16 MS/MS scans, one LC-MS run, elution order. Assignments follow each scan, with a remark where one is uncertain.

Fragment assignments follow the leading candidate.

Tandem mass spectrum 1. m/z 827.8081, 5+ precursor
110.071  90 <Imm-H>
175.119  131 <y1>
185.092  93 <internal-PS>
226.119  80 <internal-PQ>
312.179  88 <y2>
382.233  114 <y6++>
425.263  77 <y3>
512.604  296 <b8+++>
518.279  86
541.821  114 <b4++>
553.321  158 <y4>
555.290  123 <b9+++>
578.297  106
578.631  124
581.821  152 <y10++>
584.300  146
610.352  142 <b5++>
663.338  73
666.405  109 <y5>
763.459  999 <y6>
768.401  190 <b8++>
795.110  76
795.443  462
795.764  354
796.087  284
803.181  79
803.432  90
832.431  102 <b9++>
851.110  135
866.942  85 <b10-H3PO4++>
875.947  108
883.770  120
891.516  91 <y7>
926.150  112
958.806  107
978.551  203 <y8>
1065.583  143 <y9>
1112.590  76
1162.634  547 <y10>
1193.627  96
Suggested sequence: (+304.21)-K(+304.21)EESHSNDQS(+79.97)PQIRAS(+79.97)PSPQPSSQPLQIHR picked at isotope +1 - speculative, 35%; (+304.21)-K(+304.21)EESHSNDQS(+79.97)PQIRASPS(+79.97)PQPSSQPLQIHR picked at isotope +1 - speculative, 30%; (+304.21)-K(+304.21)EESHSNDQSPQIRAS(+79.97)PS(+79.97)PQPSSQPLQIHR picked at isotope +1 - speculative, 30%
The site of the modification is ambiguous.

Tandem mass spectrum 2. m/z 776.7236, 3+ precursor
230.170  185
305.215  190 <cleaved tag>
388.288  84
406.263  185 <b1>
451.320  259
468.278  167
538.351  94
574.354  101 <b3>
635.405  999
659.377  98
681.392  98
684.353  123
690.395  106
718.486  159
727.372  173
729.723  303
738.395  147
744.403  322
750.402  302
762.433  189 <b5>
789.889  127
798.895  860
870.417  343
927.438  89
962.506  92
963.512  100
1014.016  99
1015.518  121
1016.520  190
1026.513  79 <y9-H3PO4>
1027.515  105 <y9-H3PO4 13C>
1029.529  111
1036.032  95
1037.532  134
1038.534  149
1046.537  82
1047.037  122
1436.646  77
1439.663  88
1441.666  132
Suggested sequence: (+304.21)-TPASTPVSGTPQAS(+79.97)PM(+15.99)IER picked at isotope +1 - tentative, 55%; anything else - tentative, 45%

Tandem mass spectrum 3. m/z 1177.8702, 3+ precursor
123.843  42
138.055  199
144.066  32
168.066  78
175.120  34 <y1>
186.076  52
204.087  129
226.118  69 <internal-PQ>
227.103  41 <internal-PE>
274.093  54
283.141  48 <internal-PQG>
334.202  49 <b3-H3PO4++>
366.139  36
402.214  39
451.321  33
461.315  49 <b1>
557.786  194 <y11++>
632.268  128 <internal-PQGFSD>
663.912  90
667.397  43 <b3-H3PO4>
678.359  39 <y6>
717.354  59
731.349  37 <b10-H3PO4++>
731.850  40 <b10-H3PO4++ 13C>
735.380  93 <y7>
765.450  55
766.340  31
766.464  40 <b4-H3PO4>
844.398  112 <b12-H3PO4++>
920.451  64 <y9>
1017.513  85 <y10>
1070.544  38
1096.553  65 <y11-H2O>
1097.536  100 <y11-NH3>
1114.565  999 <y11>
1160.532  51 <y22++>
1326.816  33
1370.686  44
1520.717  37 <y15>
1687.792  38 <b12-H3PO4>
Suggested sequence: (+304.21)-RHS(+79.97)VSEMTSC(+57.02)PEPQGFSDPPGQGPTGTFR picked at isotope +1 - good, 85%; anything else - speculative, 15%
Order not shown by the fragments: H2-M7, T8-Q14, G15-D18, G21-Q22, P24-F28

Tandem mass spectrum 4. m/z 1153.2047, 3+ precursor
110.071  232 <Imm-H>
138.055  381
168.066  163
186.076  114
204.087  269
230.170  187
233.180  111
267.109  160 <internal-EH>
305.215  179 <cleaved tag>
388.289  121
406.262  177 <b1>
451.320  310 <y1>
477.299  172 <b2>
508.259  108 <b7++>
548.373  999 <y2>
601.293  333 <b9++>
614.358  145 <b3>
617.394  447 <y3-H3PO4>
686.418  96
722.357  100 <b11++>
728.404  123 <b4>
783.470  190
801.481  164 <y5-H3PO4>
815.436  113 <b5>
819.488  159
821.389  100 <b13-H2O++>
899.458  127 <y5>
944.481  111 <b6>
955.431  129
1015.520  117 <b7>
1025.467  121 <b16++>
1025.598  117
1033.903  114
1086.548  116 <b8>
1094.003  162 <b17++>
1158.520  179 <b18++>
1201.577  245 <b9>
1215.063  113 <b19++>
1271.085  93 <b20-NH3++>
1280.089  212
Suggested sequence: (+304.21)-TAHNSEAADLEESFNEHELEPSS(+79.97)PK(+304.21) picked at isotope +1 - firm, 98%
Order not shown by the fragments: L10-E11, E12-E16, P21-S23

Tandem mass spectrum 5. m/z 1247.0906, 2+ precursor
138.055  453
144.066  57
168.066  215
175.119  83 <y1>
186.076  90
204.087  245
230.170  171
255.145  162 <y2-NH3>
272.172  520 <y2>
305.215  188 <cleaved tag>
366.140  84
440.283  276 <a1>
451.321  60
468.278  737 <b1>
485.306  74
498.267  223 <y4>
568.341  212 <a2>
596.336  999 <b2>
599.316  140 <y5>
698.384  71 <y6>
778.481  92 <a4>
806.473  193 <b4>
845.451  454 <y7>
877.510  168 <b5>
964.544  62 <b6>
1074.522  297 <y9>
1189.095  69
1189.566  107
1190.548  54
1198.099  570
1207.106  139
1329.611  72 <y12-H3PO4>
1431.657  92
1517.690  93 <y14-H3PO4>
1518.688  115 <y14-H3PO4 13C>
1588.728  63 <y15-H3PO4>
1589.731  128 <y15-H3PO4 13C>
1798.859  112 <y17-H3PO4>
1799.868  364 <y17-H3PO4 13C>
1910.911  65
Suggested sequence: (+304.21)-YQPLASTAS(+79.97)DNDFVTPEPR picked at isotope +1 - good, 85%; (+304.21)-YQPLAST(+79.97)ASDNDFVTPEPR picked at isotope +1 - speculative, 15%
The site of the modification is ambiguous.
Order not shown by the fragments: P3-L4, T7-D10, N11-D12, P16-E17

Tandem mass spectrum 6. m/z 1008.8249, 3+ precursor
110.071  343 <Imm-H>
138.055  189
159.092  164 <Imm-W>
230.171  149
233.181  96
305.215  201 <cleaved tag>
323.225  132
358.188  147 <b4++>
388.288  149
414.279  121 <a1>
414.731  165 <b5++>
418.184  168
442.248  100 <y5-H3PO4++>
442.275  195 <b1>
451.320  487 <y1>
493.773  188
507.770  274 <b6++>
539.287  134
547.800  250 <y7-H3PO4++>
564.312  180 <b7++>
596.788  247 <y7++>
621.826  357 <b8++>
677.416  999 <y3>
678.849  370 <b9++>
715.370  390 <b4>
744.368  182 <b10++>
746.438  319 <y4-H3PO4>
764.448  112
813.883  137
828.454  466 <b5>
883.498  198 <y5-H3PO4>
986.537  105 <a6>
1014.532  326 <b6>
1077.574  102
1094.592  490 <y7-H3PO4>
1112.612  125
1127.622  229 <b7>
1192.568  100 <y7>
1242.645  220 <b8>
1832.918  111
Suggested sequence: (+304.21)-HGTDLWIDNMSSAVPNHS(+79.97)PEK(+304.21) picked at isotope +1 - firm, 99%
Order not shown by the fragments: G2-D4, S11-V14, P15-S18, P19-E20

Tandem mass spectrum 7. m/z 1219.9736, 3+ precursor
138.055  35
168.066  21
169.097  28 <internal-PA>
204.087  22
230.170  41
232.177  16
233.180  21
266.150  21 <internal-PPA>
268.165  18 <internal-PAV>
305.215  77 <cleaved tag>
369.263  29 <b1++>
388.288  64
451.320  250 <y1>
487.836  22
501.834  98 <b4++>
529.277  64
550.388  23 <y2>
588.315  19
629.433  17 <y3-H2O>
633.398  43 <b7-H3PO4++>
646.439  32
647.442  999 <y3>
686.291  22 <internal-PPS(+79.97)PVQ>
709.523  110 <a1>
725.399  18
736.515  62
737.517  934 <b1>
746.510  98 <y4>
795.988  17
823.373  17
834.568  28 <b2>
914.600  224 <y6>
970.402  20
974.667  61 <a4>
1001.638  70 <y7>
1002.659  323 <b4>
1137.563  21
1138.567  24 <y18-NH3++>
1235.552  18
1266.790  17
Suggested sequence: (+304.21)-K(+304.21)PPAPPS(+79.97)PVQSQS(+79.97)PSTNWSPAVPVK(+304.21) picked at isotope +2 - tentative, 45%; (+304.21)-K(+304.21)PPAPPS(+79.97)PVQSQSPS(+79.97)TNWSPAVPVK(+304.21) picked at isotope +2 - speculative, 15%; (+304.21)-K(+304.21)PPAPPS(+79.97)PVQS(+79.97)QSPSTNWSPAVPVK(+304.21) picked at isotope +2 - speculative, 10%; (+304.21)-K(+304.21)PPAPPS(+79.97)PVQSQSPST(+79.97)NWSPAVPVK(+304.21) picked at isotope +2 - speculative, 10%; anything else - speculative, 20%
The site of the modification is ambiguous.

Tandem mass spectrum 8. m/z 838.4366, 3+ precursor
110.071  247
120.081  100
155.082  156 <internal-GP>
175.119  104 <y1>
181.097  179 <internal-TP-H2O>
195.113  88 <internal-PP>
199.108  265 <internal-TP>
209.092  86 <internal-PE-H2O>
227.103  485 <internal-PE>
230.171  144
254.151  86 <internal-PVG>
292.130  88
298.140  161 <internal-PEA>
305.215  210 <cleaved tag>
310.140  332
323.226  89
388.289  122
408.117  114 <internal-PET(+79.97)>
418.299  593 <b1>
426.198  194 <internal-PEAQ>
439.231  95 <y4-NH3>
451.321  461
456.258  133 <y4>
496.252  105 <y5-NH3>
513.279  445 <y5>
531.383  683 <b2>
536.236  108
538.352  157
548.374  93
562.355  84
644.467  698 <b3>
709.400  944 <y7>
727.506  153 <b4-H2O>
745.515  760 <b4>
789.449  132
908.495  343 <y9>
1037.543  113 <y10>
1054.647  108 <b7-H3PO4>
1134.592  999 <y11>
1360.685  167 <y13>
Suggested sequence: (+304.21)-LIITPET(+79.97)PEPEAQPVGPPSR picked at isotope +1 - firm, 98%
Order not shown by the fragments: P5-T7, P8-E9, A12-Q13, P14-V15, P17-S19

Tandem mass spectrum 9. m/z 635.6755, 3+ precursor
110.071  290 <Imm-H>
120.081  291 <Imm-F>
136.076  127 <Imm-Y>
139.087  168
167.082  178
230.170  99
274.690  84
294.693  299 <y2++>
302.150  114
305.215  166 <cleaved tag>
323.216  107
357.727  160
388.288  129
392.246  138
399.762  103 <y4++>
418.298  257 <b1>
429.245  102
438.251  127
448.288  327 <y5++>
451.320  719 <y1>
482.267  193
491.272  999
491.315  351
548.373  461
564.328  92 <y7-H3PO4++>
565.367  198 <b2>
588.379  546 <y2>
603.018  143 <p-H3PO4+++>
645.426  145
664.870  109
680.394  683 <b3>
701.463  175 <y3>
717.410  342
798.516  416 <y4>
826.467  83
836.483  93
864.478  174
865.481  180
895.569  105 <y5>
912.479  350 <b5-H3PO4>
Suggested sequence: (+304.21)-LFDYS(+79.97)PPLHK(+304.21) - firm, 99%
Order not shown by the fragments: Y4-S5

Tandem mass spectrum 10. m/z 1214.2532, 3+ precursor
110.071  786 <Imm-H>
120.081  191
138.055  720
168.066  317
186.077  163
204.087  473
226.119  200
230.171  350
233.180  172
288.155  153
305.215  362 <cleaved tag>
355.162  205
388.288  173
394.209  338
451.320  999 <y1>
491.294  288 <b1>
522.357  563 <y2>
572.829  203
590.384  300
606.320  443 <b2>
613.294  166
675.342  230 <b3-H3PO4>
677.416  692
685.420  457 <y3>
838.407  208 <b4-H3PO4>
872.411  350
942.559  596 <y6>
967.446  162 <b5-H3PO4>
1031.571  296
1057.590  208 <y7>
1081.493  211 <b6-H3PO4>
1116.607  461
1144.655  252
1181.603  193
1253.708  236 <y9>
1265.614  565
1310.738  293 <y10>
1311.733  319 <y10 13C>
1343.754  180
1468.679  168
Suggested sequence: (+304.21)-WDS(+79.97)YENLSADGEVLHTQGPVDGSLYAK(+304.21) picked at isotope +1 - good, 85%; (+304.21)-WDS(+79.97)YENLSADGEVLHTQ(+0.98)GPVDGSLYAK(+304.21) - speculative, 10%
Either deamidation, or the instrument picked a heavier isotope.
Order not shown by the fragments: S3-Q17, P19-V20, G22-L24

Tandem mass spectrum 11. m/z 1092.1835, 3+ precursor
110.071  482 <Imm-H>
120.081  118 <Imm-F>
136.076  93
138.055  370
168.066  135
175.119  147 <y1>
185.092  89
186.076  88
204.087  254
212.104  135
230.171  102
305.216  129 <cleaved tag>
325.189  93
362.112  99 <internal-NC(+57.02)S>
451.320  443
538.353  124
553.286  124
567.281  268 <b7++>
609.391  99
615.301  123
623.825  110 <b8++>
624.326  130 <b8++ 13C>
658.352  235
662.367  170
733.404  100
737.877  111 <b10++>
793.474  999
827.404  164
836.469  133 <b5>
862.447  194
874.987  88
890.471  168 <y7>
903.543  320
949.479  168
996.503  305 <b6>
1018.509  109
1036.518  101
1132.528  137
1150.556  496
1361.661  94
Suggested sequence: (+304.21)-SLTTEC(+57.02)HLLDS(+79.97)PGLNC(+57.02)SNPFTQLER picked at isotope +1 - tentative, 55%; (+304.21)-SLTTEC(+57.02)HLLDSPGLNC(+57.02)S(+79.97)NPFTQLER picked at isotope +1 - speculative, 30%
The site of the modification is ambiguous.

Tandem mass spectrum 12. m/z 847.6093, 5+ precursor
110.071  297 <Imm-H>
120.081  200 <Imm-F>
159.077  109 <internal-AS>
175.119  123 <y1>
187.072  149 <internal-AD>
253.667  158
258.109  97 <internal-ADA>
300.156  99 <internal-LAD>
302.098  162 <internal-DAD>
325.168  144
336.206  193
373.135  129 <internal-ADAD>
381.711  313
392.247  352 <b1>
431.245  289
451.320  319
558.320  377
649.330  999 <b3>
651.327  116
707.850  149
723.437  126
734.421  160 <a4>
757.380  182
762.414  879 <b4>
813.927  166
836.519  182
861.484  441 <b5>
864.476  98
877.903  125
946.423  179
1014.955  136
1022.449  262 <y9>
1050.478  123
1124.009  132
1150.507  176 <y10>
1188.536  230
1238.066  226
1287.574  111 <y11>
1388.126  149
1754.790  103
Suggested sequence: (+304.21)-SPC(+57.02)IVLADADLDNAVEFAHHGVFYHQGQC(+57.02)C(+57.02)IAASR picked at isotope +1 - tentative, 50%; (+304.21)-SPC(+57.02)IVLADADLDNAVEFAHHGVFYHQ(+0.98)GQC(+57.02)C(+57.02)IAASR - speculative, 5%; anything else - tentative, 45%
Either deamidation, or the instrument picked a heavier isotope.

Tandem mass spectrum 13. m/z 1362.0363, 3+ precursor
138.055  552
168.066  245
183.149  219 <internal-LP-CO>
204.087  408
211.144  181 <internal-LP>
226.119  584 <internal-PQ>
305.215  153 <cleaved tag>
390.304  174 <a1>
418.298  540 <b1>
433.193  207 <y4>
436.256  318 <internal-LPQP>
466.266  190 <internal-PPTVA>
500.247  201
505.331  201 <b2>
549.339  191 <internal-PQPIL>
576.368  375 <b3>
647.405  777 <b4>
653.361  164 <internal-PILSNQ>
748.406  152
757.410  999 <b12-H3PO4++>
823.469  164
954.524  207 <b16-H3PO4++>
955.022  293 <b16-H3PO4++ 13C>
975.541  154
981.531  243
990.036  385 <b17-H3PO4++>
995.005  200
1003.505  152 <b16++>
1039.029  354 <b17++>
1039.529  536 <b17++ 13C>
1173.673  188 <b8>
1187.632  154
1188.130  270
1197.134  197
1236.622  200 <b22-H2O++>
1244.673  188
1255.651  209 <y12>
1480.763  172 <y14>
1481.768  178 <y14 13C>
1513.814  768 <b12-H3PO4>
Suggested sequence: (+304.21)-LSAAPC(+57.02)IRPSSS(+79.97)PPTVAPASASLPQPILSNQGILGDE picked at isotope +1 - tentative, 60%; (+304.21)-LSAAPC(+57.02)IRPSS(+79.97)SPPTVAPASASLPQPILSNQGILGDE picked at isotope +1 - speculative, 15%; (+304.21)-LSAAPC(+57.02)IRPS(+79.97)SSPPTVAPASASLPQPILSNQGILGDE picked at isotope +1 - speculative, 15%
The site of the modification is ambiguous.

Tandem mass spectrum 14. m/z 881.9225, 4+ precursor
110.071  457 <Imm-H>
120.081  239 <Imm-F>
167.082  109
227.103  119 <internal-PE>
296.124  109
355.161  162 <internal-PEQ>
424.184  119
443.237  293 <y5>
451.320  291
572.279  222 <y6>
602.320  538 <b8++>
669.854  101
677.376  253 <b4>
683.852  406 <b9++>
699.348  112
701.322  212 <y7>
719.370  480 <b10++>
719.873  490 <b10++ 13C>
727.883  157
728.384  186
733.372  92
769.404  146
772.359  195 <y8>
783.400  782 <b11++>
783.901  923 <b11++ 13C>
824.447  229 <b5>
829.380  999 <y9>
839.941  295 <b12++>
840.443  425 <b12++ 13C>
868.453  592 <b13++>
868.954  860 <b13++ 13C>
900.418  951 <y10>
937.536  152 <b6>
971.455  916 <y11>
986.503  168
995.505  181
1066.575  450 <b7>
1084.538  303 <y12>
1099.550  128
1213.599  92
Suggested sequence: (+304.21)-SLGDFIEHYAQLGPSS(+79.97)PEQLAAGAEEGGGPR - good, 85%; (+304.21)-SLGDFIEHYAQLGPS(+79.97)SPEQLAAGAEEGGGPR - speculative, 15%
The site of the modification is ambiguous.
Order not shown by the fragments: S1-D4, P14-Q19, G27-R31

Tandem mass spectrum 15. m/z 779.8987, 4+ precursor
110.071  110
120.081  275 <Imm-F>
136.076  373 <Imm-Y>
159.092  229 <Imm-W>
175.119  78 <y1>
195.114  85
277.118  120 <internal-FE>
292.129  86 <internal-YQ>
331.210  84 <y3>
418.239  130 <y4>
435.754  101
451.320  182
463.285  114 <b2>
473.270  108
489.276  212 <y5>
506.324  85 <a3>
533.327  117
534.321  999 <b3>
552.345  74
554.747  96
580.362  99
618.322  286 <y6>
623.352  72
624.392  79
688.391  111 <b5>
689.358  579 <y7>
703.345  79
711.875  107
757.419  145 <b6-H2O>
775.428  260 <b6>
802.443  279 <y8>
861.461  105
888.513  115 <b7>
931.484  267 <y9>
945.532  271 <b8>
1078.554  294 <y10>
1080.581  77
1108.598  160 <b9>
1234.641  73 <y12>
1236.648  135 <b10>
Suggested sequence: (+304.21)-SAAPGSLGYQWLSDGSGVFEIAEASGVR picked at isotope +1 - firm, 99%
Order not shown by the fragments: S1-A2, P4-G5, W11-S16, G17-V18, G26-V27

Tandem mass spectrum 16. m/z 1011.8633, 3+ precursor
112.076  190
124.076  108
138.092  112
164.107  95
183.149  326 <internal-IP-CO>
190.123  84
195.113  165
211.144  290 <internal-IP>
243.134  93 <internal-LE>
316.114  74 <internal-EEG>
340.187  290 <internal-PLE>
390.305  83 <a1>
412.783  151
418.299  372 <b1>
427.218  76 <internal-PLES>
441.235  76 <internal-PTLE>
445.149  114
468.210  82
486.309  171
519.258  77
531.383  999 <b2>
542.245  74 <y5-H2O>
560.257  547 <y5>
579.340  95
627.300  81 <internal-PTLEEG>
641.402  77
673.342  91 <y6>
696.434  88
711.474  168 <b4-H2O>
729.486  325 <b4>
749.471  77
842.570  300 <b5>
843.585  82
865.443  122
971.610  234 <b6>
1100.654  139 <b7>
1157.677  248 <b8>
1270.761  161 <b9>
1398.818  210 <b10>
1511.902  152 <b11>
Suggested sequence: (+304.21)-IIPTLEEGLQLPS(+79.97)PTATSQLPLESD - fair, 70%; (+304.21)-IIPTLEEGLQLPSPTATS(+79.97)QLPLESD - speculative, 10%; (+304.21)-IIPTLEEGLQLPSPTAT(+79.97)SQLPLESD - speculative, 5%; (+304.21)-IIPTLEEGLQLPSPT(+79.97)ATSQLPLESD - speculative, 5%
The site of the modification is ambiguous.

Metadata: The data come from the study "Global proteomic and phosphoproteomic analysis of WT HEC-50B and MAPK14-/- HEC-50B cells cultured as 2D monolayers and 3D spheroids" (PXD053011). The specimen is from Homo sapiens. Experimental condition: strain: HEC-50B; material: cells; time: 12 days culture; extract: phosphopeptides (Fe-NTA enrichment); mixed conditions: wild type and MAPK14 knockout, 2D monolayer and 3D spheroid; fraction: 3. Proteins were cut into peptides with trypsin. The fragmentation method was HCD, and the measurements were made on Orbitrap Exploris 480.